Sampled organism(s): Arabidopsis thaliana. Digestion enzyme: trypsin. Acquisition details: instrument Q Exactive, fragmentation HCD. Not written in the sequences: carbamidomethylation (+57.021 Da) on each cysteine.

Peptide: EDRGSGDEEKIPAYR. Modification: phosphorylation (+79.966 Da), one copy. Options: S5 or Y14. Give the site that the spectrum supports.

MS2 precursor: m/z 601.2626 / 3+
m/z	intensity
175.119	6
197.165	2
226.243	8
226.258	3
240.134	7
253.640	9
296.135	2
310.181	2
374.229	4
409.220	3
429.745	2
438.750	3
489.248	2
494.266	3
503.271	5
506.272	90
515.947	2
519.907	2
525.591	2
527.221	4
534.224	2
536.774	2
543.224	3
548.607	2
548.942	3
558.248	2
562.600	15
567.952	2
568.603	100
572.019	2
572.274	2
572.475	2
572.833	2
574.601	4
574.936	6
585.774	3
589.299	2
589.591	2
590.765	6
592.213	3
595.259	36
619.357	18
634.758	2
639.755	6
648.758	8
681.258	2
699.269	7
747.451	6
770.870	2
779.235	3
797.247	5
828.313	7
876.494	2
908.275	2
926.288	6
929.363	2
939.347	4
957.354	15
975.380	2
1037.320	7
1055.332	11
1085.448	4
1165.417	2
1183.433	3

Modified at S5: EDRGS(ph)GDEEKIPAYR. The modification must be on S5, not on Y14, to fit y4 at 506.272, y5 at 619.357 and b9 at 1055.332.

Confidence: very strong
Peak labels:
mz,ion
175.119,y1
253.640,y4 2+
310.181,y5 2+
374.229,y6 2+
409.220,y3
429.745,y7-H2O 2+
438.750,y7 2+
489.248,y4-NH3
494.266,y8-H2O 2+
503.271,y8 2+
506.272,y4
519.907,y13 3+
527.221,b5-H3PO4
543.224,b10-H3PO4 2+
558.248,y14 3+
568.603,parent-H3PO4 3+
589.299,y10 2+
592.213,b10 2+
595.259,parent-H2O 3+
619.357,y5
639.755,b11-H2O 2+
648.758,b11 2+
699.269,b7-H3PO4
747.451,y6
779.235,b7-H2O
797.247,b7
828.313,b8-H3PO4
876.494,y7
908.275,b8-H2O
926.288,b8
957.354,b9-H3PO4
1037.320,b9-H2O
1055.332,b9
1085.448,b10-H3PO4
1165.417,b10-H2O
1183.433,b10